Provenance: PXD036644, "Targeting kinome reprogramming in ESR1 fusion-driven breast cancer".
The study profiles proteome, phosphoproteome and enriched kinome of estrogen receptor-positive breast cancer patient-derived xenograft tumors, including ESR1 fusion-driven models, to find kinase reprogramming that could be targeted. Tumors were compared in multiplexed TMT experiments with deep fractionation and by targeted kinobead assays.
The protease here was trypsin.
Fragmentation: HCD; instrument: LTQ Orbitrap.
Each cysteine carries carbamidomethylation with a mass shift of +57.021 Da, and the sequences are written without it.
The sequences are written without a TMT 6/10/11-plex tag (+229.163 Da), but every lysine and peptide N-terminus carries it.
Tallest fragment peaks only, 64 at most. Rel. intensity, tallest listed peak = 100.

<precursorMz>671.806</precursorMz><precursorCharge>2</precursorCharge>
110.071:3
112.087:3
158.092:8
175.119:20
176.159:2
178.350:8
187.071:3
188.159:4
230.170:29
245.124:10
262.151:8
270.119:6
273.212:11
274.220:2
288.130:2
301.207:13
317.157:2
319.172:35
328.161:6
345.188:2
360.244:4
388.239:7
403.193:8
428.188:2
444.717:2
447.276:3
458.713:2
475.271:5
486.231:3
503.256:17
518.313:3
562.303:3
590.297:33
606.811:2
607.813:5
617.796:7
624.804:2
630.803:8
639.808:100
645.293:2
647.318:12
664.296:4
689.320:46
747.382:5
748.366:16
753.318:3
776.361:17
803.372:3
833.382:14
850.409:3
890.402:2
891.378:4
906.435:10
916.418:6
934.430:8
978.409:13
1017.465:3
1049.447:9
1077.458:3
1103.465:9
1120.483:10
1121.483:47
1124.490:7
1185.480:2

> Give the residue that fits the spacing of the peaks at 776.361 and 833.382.
Spacing 57.021 -> glycine (G), residue mass 57.021.

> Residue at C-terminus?
Arginine (R)

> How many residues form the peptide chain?
It contains 11 residues.

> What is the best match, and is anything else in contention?
ASSDGEGTM(+15.99)SR
How sure: 99%

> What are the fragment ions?
112.087 -> imm(R-NH3) | 158.092 -> y1-NH3 | 175.119 -> y1 | 230.170 -> intact tag | 245.124 -> y2-NH3 | 262.151 -> y2 | 273.212 -> a1 | 301.207 -> b1 | 345.188 -> y3-CH4SO | 360.244 -> a2 | 388.239 -> b2 | 447.276 -> a3 | 475.271 -> b3 | 503.256 -> y5-CH4SO | 562.303 -> a4 | 590.297 -> b4 | 639.808 -> prec-CH4SO(2+) | 647.318 -> b5 | 689.320 -> y7-CH4SO | 748.366 -> a6 | 753.318 -> y7 | 776.361 -> b6 | 833.382 -> b7 | 891.378 -> y9-CH4SO | 906.435 -> a8 | 916.418 -> b8-H2O | 934.430 -> b8 | 978.409 -> y10-CH4SO | 1017.465 -> b9-CH4SO

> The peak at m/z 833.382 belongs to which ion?
At m/z 833.382: b7, corresponding to the first 7 residues (ASSDGEG), charge 1+.

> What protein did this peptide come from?
Insulin receptor substrate 1 (IRS1, P35568, Homo sapiens), residues 328 to 338; the same sequence is also encoded elsewhere (other genes: 1).